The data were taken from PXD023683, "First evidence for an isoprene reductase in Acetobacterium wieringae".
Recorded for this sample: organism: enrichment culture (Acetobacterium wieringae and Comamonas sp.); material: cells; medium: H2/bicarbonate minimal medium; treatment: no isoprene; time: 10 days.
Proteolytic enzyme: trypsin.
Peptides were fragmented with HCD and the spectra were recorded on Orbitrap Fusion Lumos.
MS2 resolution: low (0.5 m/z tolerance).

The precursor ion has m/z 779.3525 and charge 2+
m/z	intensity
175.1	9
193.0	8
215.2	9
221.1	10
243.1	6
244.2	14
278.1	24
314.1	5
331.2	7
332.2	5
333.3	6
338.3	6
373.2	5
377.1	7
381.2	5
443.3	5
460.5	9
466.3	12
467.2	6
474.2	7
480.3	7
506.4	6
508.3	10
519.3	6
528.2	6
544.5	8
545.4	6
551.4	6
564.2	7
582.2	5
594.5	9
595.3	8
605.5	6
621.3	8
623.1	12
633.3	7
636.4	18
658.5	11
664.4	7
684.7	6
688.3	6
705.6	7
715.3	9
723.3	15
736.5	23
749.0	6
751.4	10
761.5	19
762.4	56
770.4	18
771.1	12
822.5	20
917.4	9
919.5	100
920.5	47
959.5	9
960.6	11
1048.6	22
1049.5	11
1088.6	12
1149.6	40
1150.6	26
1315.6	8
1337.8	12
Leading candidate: GYGMTEPVQEQYR 99%
Modifications: none
Molecular formula: C67H100N18O23S
Calculated monoisotopic mass: 1556.6929 Da
Mass error: -1.6 ppm
Matched intensity: 51%
Bond coverage: 10 of 12
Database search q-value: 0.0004
Residues the ladder does not order: G1-Y2, Q9-E10
Marked peaks:
175.1	9	y1
193.0	8	a2
215.2	9	?
221.1	10	b2
243.1	6	?
244.2	14	?
278.1	24	b3
314.1	5	?
331.2	7	?
332.2	5	?
333.3	6	?
338.3	6	y2
373.2	5	?
377.1	7	?
381.2	5	a4
443.3	5	?
460.5	9	y7++
466.3	12	y3
467.2	6	?
474.2	7	?
480.3	7	?
506.4	6	?
508.3	10	?
519.3	6	?
528.2	6	?
544.5	8	?
545.4	6	?
551.4	6	?
564.2	7	?
582.2	5	?
594.5	9	?
595.3	8	?
605.5	6	?
621.3	8	b6-H2O
623.1	12	?
633.3	7	?
636.4	18	?
658.5	11	?
664.4	7	?
684.7	6	?
688.3	6	?
705.6	7	?
715.3	9	?
723.3	15	y5
736.5	23	b7
749.0	6	?
751.4	10	?
761.5	19	?
762.4	56	?
770.4	18	parent-H2O++
771.1	12	?
822.5	20	y6
917.4	9	?
919.5	100	y7
920.5	47	y7 iso1
959.5	9	?
960.6	11	?
1048.6	22	y8
1049.5	11	y8 iso1
1088.6	12	?
1149.6	40	y9
1150.6	26	y9 iso1
1315.6	8	?
1337.8	12	y11